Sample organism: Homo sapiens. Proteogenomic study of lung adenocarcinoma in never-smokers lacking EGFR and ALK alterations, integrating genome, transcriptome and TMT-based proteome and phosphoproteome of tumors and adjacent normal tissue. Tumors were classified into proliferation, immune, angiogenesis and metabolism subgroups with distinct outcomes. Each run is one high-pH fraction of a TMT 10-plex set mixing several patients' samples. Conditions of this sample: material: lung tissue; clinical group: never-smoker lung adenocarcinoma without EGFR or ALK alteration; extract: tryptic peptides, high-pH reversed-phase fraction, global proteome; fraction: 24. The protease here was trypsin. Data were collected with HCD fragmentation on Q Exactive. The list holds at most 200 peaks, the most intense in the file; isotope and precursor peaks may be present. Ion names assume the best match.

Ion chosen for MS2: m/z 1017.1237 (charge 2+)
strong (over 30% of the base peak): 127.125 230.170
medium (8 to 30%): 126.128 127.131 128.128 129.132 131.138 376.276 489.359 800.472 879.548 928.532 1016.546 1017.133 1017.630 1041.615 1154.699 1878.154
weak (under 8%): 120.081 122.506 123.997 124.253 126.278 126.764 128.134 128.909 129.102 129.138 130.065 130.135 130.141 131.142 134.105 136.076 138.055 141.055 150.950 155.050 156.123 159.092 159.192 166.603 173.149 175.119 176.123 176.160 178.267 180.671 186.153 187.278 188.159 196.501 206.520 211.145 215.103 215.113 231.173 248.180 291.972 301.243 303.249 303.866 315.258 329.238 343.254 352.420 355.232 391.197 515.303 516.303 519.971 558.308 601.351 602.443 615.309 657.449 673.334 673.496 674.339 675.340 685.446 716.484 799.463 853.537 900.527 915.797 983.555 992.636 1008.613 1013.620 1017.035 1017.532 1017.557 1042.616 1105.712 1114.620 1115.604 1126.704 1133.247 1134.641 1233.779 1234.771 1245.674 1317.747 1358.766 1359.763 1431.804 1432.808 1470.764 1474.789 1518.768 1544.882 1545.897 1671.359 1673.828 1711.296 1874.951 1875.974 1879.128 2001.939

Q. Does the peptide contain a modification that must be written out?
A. Yes, report acetylation on the N-terminus, a TMT 6/10/11-plex tag on K4 and a TMT 6/10/11-plex tag on K13.

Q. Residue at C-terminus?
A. That is lysine (K).

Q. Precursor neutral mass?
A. Mass (neutral) 2032.233 Da, computed as (m/z − 1.00728) × 2.

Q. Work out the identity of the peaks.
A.
tag reporter: 126.128
tag reporter: 127.125
tag reporter: 127.131
tag reporter: 128.128
tag reporter: 128.134
tag reporter: 129.132
tag reporter: 129.138
tag reporter: 130.135
tag reporter: 130.141
tag reporter: 131.138
tag reporter: 131.142
imm(Y): 136.076
b(2)+: 215.103
whole tag: 230.170
whole tag M+1: 231.173
internal QLI: 355.232
y(1)+: 376.276
internal IYN: 391.197
y(2)+: 489.359
internal K[+229.1629]DQ: 601.351
y(3)+: 602.443
a(4)+: 657.449
b(4)+: 685.446
y(4)+: 716.484
b(5)+: 800.472
y(10)++: 853.537
y(5)+: 879.548
b(6)+: 928.532
y(6)+: 992.636
precursor-NH3++: 1008.613
a(7)+: 1013.620
b(7)+: 1041.615
b(7)+ M+1: 1042.616
y(7)+: 1105.712
a(8)+: 1126.704
b(8)+: 1154.699
y(8)+: 1233.779
b(9)+: 1317.747
b(10)+: 1431.804
b(10)+ M+1: 1432.808
b(11)+: 1544.882
b(11)+ M+1: 1545.897

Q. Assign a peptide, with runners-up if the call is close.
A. [+42.0106]-ATLK[+229.1629]DQLIYNLLK[+229.1629] [0.99]

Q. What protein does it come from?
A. L-lactate dehydrogenase A chain (LDHA, P00338), residues 2 to 14.